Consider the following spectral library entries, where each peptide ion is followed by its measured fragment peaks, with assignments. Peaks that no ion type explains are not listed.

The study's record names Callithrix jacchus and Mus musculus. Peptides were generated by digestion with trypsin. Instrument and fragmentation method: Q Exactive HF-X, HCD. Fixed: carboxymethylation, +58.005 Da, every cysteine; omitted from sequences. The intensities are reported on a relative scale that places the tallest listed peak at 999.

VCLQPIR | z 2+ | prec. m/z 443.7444
70.07	303	P immonium
72.08	613	V immonium
84.04	61	Q-NH3 immonium
86.10	999	L/I immonium
101.07	69	Q immonium
175.12	172	y1
233.09	246	a2
261.09	124	b2
385.26	179	y3
513.31	50	y4
626.40	119	y5
How sure: 90%